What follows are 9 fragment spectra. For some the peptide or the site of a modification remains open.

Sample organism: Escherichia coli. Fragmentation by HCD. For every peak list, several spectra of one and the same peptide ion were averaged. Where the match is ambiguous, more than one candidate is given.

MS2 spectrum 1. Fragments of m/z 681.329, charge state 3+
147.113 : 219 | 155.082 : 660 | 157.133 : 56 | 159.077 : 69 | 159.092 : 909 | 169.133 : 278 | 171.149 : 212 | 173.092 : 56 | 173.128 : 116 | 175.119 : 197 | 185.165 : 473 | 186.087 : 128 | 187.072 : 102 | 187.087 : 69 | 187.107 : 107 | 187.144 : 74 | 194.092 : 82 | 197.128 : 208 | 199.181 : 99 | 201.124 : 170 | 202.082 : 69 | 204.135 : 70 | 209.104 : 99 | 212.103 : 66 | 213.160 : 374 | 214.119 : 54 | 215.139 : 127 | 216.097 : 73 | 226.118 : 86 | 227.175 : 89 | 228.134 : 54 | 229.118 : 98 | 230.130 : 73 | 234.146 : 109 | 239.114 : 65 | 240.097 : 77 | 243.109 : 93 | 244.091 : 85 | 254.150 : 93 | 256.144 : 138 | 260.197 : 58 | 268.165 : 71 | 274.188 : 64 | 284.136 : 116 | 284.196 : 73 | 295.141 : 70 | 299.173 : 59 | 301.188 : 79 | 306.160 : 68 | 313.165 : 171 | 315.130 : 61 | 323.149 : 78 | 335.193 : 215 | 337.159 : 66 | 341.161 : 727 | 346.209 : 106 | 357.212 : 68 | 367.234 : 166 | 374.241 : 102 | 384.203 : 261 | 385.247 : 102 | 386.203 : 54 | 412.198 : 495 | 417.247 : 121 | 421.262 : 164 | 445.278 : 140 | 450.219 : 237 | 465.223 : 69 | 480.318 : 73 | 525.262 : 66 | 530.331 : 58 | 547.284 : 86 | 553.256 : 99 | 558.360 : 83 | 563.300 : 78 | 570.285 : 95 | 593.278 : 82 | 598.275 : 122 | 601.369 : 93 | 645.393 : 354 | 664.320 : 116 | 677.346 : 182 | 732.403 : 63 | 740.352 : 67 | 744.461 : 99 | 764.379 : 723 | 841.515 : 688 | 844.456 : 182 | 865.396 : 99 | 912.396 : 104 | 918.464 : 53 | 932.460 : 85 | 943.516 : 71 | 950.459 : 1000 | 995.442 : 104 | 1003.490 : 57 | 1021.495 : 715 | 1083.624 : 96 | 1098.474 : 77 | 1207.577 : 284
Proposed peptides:
1) AHQQQFDGWVN(+0.98)EALAAQK 90%
Calculated monoisotopic mass: 2040.9654 Da
Explained peaks: 147.113: y1, 159.092: imm W, 209.104: b2, 301.188: y6++, 337.159: b3, 346.209: y3, 417.247: y4, 465.223: b4, 530.331: y5, 593.278: b5, 601.369: y6, 740.352: b6, 912.396: b8, 1021.495: p++, 1098.474: b9

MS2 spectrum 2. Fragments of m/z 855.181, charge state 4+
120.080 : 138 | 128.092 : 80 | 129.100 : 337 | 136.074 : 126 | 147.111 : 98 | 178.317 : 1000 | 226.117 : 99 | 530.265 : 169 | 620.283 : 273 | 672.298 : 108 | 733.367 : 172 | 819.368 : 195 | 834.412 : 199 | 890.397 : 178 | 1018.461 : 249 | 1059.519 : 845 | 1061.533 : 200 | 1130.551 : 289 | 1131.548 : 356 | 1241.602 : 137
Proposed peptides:
1) AMKPDEFAQIQQAVITQM(+15.99)LQAPQTLGEEASK 90%
Calculated monoisotopic mass: 3416.6956 Da
Explained peaks: 120.080: imm F, 129.100: y1-H2O, 147.111: y1, 226.117: internal PQ, 530.265: y10++, 620.283: y6, 672.298: b6, 733.367: y7, 819.368: b7, 834.412: y8, 890.397: b8, 1018.461: b9, 1059.519: y10, 1130.551: y11, 1131.548: b10, 1241.602: b11-H2O

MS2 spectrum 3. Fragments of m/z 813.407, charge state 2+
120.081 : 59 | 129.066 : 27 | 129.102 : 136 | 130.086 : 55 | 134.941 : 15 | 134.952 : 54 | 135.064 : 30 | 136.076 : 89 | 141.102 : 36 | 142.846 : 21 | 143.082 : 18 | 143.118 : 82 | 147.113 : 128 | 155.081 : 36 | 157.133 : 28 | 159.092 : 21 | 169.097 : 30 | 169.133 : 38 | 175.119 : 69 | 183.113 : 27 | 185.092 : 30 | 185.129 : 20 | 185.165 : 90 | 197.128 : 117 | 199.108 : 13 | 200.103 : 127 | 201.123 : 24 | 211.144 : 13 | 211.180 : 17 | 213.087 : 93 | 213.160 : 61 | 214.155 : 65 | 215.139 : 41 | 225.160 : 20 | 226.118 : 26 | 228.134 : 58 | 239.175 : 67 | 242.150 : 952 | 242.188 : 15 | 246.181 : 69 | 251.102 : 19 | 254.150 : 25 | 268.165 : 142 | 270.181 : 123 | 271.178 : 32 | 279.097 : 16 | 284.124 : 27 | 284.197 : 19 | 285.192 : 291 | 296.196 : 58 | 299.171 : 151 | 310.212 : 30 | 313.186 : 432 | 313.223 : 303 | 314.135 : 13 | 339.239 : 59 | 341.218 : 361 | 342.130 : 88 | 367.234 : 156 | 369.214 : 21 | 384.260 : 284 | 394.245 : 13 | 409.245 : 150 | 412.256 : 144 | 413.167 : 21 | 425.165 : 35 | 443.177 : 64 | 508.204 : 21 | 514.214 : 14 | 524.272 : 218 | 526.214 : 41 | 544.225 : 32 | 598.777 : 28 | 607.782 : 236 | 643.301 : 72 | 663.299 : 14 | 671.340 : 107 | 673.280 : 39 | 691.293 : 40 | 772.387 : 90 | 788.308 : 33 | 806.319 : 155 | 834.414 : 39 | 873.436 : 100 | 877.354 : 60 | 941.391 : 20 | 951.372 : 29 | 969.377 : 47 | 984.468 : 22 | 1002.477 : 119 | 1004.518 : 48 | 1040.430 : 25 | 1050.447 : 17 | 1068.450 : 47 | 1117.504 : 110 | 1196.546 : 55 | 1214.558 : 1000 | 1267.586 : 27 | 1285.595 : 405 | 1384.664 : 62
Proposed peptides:
1) AGLVAPDETTFN(+0.98)YVK 99%
Calculated monoisotopic mass: 1624.7985 Da
Explained peaks: 120.081: imm F, 129.066: b2, 129.102: y1-H2O, 130.086: y1-NH3, 136.076: imm Y, 141.102: internal AP-CO, 147.113: y1, 169.097: internal AP, 185.092: internal PD-CO, 185.165: internal LV-CO, 213.087: internal PD, 213.160: internal LV, 214.155: a3, 242.150: b3, 246.181: y2, 251.102: internal N(+0.98)Y-CO, 268.165: internal VAP, 270.181: internal GLV, 279.097: internal N(+0.98)Y, 284.124: internal APD, 284.197: internal LVA, 313.223: a4, 341.218: b4, 342.130: internal PDE, 384.260: a5, 394.245: b5-H2O, 409.245: y3, 412.256: b5, 413.167: internal APDE, 443.177: internal PDET, 524.272: y4, 544.225: internal PDETT, 598.777: y10-H2O++, 607.782: y10++, 643.301: y11++, 671.340: y5, 691.293: internal PDETTF, 772.387: y6, 873.436: y7, 984.468: y8-H2O, 1002.477: y8, 1117.504: y9, 1196.546: y10-H2O, 1214.558: y10, 1267.586: y11-H2O, 1285.595: y11, 1384.664: y12

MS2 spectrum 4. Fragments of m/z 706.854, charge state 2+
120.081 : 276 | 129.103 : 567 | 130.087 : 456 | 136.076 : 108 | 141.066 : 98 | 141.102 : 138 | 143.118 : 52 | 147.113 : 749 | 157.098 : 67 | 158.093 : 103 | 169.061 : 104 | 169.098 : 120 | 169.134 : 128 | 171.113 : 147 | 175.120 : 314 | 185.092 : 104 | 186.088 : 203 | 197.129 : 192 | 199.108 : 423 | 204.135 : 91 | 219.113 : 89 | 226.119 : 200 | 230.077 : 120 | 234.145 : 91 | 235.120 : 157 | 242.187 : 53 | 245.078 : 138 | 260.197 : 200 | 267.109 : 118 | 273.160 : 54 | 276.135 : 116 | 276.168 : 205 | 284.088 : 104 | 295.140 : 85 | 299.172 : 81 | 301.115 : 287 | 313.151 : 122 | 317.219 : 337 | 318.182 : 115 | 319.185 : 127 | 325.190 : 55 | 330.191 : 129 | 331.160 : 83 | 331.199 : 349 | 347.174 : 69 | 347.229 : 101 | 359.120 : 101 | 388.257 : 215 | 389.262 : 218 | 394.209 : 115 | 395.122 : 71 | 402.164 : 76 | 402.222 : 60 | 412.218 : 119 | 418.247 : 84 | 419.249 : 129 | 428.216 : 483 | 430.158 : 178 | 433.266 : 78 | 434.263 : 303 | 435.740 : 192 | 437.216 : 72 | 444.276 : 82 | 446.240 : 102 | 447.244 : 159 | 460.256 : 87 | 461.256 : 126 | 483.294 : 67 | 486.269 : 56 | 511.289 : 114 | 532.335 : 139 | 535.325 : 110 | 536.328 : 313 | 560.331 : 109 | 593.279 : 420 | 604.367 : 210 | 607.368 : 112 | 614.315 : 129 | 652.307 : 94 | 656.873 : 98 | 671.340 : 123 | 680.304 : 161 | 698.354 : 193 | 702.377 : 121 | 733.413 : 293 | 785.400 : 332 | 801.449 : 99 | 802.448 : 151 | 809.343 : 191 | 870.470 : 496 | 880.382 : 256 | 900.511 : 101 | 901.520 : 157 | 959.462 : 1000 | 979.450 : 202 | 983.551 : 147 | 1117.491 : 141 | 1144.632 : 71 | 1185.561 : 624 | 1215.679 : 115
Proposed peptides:
1) ANDELHEAVSSIK 99%
Calculated monoisotopic mass: 1411.6943 Da
Explained peaks: 129.103: y1-H2O, 130.087: y1-NH3, 147.113: y1, 158.093: a2, 169.061: b2-NH3, 186.088: b2, 242.187: y2-H2O, 260.197: y2, 284.088: b3-NH3, 301.115: b3, 347.229: y3, 359.120: internal NDE, 402.164: a4, 430.158: b4, 434.263: y4, 435.740: y8++, 437.216: internal HEAV, 604.367: y6, 614.315: y11++, 652.307: a6, 671.340: y12++, 680.304: b6, 733.413: y7, 809.343: b7, 870.470: y8, 880.382: b8, 979.450: b9, 983.551: y9

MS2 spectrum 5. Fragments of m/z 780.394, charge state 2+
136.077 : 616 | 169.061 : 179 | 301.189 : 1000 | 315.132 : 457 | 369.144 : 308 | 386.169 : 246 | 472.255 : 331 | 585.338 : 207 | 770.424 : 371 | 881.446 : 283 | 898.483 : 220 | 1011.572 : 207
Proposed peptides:
1) ANEAYLQGQLGNPKG 99%
Calculated monoisotopic mass: 1558.7740 Da
Explained peaks: 136.077: imm Y, 169.061: b2-NH3, 301.189: y3, 315.132: b3, 369.144: b4-NH3, 386.169: b4, 472.255: y5, 585.338: y6, 770.424: y8, 881.446: y9-NH3, 898.483: y9, 1011.572: y10

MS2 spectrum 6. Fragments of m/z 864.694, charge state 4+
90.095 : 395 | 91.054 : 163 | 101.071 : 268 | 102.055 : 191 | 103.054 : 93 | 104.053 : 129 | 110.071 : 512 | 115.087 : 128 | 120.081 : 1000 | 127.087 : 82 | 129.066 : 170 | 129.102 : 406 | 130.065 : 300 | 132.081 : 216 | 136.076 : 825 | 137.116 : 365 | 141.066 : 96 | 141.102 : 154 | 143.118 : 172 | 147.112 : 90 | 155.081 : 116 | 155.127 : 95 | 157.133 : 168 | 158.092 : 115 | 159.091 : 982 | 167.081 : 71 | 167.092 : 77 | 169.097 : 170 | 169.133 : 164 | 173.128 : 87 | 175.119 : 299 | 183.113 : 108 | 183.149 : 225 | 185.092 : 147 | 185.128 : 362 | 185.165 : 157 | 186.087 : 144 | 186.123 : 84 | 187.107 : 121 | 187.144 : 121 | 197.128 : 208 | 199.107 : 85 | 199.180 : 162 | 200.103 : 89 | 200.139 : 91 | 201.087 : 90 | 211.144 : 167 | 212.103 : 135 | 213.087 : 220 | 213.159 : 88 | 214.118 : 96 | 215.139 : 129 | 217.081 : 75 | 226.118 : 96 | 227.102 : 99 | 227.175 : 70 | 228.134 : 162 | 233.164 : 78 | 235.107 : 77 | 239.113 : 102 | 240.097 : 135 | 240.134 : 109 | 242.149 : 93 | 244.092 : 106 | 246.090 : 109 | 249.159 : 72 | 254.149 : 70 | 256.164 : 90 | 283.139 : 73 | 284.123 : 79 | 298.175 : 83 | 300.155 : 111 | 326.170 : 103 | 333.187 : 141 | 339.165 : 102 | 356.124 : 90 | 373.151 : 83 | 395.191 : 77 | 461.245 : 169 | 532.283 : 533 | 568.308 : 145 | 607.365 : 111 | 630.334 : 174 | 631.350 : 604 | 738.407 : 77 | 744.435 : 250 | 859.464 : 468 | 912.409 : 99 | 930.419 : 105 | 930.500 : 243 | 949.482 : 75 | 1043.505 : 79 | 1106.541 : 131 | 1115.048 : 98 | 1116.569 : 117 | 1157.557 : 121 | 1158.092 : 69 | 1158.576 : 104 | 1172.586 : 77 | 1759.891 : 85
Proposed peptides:
1) AGTVRDDAGSLGGYLN(+0.98)LIHN(+0.98)ASGLWADIVALGTR 60%
2) something else 40%
Explained peaks: 101.071: a2, 110.071: imm H, 129.066: b2, 136.076: imm Y, 158.092: y1-NH3, 159.091: imm W, 167.092: y3++, 175.119: y1, 212.103: b3-H2O, 228.134: internal LGG, 242.149: internal ALG, 244.092: internal DAG, 300.155: internal ADI, 333.187: y3, 373.151: internal WAD, 912.409: b10-H2O, 930.419: b10, 1043.505: b11, 1157.557: b13, 1158.576: b13 M+1

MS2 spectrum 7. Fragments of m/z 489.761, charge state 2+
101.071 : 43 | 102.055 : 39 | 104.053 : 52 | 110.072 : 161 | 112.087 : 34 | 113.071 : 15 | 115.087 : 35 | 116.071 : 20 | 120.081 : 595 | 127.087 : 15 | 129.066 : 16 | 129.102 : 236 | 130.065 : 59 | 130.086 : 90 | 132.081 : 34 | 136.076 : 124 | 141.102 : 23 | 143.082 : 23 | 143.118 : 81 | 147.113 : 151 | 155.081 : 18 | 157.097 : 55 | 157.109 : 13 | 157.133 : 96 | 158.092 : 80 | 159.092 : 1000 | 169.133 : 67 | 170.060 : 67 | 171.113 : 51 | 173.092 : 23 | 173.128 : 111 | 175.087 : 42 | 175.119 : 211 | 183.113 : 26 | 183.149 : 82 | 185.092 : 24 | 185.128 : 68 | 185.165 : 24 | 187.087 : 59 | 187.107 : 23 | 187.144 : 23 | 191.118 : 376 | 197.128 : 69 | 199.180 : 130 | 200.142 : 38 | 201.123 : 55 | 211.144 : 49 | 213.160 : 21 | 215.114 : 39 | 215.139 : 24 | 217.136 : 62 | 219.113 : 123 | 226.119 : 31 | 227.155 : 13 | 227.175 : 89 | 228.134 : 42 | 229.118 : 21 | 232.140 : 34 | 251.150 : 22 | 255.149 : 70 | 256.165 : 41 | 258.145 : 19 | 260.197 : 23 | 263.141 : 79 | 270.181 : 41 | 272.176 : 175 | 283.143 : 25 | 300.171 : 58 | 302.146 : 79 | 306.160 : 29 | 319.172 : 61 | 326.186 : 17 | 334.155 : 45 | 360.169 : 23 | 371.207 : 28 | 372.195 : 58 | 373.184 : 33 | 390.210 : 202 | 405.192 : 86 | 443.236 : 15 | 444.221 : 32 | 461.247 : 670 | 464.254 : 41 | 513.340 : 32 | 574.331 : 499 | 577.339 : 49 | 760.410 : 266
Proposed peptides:
1) AFWLAASGR 99%
Calculated monoisotopic mass: 977.5083 Da
Explained peaks: 112.087: imm R-NH3, 115.087: internal AA-CO, 120.081: imm F, 143.082: internal AA, 157.109: y1-H2O, 157.133: internal LA-CO, 158.092: y1-NH3, 159.092: imm W, 175.119: y1, 185.128: internal LA, 191.118: a2, 215.114: y2-NH3, 219.113: b2, 232.140: y2, 256.165: internal LAA, 272.176: internal WL-CO, 300.171: internal WL, 302.146: y3-NH3, 306.160: internal FW-CO, 319.172: y3, 334.155: internal FW, 371.207: internal WLA, 372.195: y4-H2O, 373.184: y4-NH3, 390.210: y4, 405.192: b3, 443.236: y5-H2O, 444.221: y5-NH3, 461.247: y5, 574.331: y6, 760.410: y7

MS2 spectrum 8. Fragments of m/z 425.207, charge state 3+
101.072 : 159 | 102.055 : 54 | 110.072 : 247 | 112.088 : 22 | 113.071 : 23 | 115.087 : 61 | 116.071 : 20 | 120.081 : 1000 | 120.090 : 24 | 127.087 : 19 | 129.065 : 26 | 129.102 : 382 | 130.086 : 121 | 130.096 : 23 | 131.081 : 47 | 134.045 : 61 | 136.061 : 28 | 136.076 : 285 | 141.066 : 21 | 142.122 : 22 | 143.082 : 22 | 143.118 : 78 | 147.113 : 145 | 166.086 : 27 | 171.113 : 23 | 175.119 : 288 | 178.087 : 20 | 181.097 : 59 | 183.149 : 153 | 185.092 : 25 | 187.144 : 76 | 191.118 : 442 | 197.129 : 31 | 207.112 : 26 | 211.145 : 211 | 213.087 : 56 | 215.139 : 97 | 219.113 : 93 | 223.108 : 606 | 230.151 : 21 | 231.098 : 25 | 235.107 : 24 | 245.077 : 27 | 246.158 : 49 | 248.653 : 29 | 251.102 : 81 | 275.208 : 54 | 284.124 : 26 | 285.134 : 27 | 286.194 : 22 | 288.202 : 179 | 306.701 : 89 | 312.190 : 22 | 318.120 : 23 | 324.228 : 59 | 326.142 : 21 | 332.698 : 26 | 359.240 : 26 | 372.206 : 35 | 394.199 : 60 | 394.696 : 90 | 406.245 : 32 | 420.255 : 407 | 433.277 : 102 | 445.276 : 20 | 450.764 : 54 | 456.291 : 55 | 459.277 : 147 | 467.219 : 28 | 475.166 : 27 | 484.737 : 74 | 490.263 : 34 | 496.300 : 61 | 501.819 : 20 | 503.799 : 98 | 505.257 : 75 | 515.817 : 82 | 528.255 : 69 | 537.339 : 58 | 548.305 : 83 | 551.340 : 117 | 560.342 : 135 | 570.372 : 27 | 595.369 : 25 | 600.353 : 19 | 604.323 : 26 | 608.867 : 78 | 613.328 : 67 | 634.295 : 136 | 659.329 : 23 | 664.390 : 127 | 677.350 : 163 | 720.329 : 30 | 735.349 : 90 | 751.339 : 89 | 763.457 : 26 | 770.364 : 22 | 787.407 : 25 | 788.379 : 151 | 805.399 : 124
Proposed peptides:
1) AFSYQEDGTKK 99%
Calculated monoisotopic mass: 1272.5986 Da
Explained peaks: 101.072: imm Q, 102.055: imm E, 120.081: imm F, 129.102: y1-H2O, 130.086: y1-NH3, 136.076: imm Y, 147.113: y1, 191.118: a2, 219.113: b2, 275.208: y2, 394.199: y7-H2O++, 394.696: y7-NH3++, 433.277: y4, 484.737: y8++, 528.255: y9++, 548.305: y5, 659.329: y6-H2O, 677.350: y6, 788.379: y7-NH3, 805.399: y7

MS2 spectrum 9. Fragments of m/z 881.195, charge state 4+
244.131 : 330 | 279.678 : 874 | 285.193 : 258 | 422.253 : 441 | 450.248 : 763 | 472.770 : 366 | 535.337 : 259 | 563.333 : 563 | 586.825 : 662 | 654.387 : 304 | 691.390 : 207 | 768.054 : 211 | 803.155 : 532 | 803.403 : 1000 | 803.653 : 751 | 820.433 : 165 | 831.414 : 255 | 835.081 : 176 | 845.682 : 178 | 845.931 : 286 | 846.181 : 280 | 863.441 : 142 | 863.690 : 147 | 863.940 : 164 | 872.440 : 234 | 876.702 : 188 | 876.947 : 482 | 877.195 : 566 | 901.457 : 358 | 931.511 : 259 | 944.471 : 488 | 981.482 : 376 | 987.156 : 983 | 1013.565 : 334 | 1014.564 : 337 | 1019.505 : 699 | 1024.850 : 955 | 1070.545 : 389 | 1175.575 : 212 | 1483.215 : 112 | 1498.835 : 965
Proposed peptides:
1) AAGLHLQESIAEQGALRDASESDVEASLDRLNR 90%
Calculated monoisotopic mass: 3520.7506 Da
Explained peaks: 279.678: y4++, 422.253: a5, 450.248: b5, 472.770: y8++, 535.337: a6, 563.333: b6, 586.825: y10++, 691.390: b7, 768.054: y21+++, 803.403: b8-NH3, 820.433: b8, 831.414: y15++, 845.682: y31++++, 845.931: y31++++ M+1, 846.181: y31++++ M+2, 863.441: y32++++, 863.690: y32++++ M+1, 863.940: y32++++ M+2, 872.440: y24+++, 876.702: p-H2O++++, 876.947: p-NH3++++, 877.195: p-NH3++++ M+1, 901.457: y25+++, 944.471: y26+++, 987.156: y27+++, 1024.850: y28+++, 1070.545: y29+++, 1175.575: b23++